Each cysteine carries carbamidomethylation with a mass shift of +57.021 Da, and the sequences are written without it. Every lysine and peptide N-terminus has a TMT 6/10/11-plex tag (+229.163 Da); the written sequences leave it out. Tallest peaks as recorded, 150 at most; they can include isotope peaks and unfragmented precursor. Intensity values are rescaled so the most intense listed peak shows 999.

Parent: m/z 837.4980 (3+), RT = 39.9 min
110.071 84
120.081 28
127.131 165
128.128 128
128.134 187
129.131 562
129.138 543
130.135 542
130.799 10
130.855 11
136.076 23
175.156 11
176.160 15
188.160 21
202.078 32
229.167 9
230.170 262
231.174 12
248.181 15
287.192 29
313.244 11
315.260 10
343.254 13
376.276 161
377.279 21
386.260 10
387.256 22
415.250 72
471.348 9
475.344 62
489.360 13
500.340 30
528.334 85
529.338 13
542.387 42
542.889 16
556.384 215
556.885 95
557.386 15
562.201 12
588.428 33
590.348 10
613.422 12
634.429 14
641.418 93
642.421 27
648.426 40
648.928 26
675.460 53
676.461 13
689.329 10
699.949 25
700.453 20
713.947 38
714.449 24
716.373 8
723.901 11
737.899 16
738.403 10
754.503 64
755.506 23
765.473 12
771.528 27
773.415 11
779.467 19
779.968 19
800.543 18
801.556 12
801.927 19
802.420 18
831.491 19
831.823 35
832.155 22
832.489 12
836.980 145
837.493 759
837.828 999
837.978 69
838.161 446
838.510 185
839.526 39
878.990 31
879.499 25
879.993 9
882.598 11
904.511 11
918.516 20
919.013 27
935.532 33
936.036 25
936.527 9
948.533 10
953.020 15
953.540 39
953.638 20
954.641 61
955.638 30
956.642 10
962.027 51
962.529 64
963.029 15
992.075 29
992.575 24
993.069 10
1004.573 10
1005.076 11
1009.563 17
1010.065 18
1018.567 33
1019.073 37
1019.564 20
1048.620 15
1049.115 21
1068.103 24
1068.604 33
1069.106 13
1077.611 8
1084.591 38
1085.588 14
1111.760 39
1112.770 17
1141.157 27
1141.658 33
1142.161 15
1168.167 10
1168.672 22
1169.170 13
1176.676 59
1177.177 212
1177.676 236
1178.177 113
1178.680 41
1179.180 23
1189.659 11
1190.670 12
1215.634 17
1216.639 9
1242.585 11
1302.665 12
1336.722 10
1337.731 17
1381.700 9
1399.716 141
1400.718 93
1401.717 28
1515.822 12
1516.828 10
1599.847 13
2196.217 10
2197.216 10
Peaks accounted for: 127.131 reporter ion, 128.128 reporter ion, 128.134 reporter ion, 129.131 reporter ion, 129.138 reporter ion, 130.135 reporter ion, 136.076 immonium Y, 230.170 tag ion, 231.174 tag ion M+1, 287.192 b1+, 376.276 y1+, 377.279 y1+ M+1, 387.256 a2+, 415.250 b2+, 471.348 internal-LK, 475.344 y2+, 500.340 a3+, 528.334 b3+, 529.338 b3+ M+1, 556.384 b6++, 556.885 b6++ M+1, 557.386 b6++ M+2, 562.201 internal-PSMMD, 588.428 y3+, 613.422 a4+, 641.418 b4+, 642.421 b4+ M+1, 648.426 b8++, 648.928 b8++ M+1, 675.460 y4+, 676.461 y4+ M+1, 713.947 b9++, 714.449 b9++ M+1, 754.503 b5+, 755.506 b5+ M+1, 779.467 b10++, 779.968 b10++ M+1, 831.491 p-H2O+++, 831.823 p-NH3+++, 832.155 p-NH3+++ M+1, 832.489 p-NH3+++ M+2, 837.493 p+++, 837.828 p+++ M+1, 838.161 p+++ M+2, 878.990 y11++, 879.499 y11++ M+1, 879.993 y11++ M+2, 918.516 b12++, 919.013 b12++ M+1, 935.532 y12++, 936.036 y12++ M+1, 953.020 b13-H2O++, 962.027 b13++, 962.529 b13++ M+1, 963.029 b13++ M+2, 992.075 y13++, 992.575 y13++ M+1, 993.069 y13++ M+2, 1009.563 b14-H2O++, 1010.065 b14-H2O++ M+1, 1018.567 b14++, 1019.073 b14++ M+1, 1048.620 y14++, 1049.115 y14++ M+1, 1068.103 b15++, 1068.604 b15++ M+1, 1069.106 b15++ M+2, 1084.591 y7+, 1085.588 y7+ M+1, 1111.760 b6+, 1112.770 b6+ M+1, 1215.634 y8+, 1216.639 y8+ M+1, 1302.665 y9+, 1381.700 y10-H2O+, 1399.716 y10+, 1400.718 y10+ M+1, 1401.717 y10+ M+2
Potential peptides:
- GQIILKPSMMDYSLVK: 0.99
Modifications: only the fixed ones | Elemental formula: C106[13C]12H199N22[15N]3O29S2 | Calculated mass: 2509.4621 Da | Precursor error: +4.0 ppm | Share of listed intensity explained: 76% | Backbone bonds with an ion: 14 of 15 | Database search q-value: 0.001 | From protein: WG repeat-containing protein (EU348_17940, A0A411DRH0) | Location: 97-112 | Observed mass: 2509.472 Da

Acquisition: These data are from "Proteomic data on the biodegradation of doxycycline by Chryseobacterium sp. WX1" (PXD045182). The material is from Chryseobacterium sp. P567. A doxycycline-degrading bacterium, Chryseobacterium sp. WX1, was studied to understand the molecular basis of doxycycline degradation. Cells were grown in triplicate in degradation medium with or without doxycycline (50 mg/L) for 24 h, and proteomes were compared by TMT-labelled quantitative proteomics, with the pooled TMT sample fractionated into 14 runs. The sample: strain: WX1; material: cells; time: 24 h; medium: doxycycline degradation medium. The proteins underwent trypsin digestion. Precursors were fragmented using HCD; instrument: Orbitrap Exploris 480.